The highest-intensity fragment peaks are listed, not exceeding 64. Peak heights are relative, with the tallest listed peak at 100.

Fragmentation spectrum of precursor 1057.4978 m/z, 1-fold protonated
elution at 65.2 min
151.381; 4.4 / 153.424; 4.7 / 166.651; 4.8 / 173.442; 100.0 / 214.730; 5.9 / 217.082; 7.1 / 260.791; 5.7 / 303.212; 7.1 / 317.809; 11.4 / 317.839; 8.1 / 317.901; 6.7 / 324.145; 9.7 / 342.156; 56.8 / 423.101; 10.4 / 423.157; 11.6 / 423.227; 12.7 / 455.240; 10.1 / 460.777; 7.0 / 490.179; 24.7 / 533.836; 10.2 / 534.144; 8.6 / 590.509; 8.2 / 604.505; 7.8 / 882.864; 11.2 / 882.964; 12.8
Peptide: SESADLIHW
Confidence in the match: 0.99
Next best: none close
PTMs: none
Monoisotopic mass: 1056.4876 Da
Share of listed intensity explained: 29%
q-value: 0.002
Protein's organism: Homo sapiens
Neutral mass: 1056.491 Da
Stretches of unproven order: S1-E2, S3-D5, H8-W9
Peak labels:
- y2, 342.156
- b5, 490.179
- y3, 455.240
- y2-H2O, 324.145
- b2, 217.082

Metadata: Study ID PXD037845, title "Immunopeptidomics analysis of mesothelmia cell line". Sample: Homo sapiens. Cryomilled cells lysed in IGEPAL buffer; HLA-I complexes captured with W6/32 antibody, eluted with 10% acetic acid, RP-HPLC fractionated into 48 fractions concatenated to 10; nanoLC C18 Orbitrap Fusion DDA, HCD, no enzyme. The workflow contained no protease digestion step. Which instrument? Orbitrap Fusion.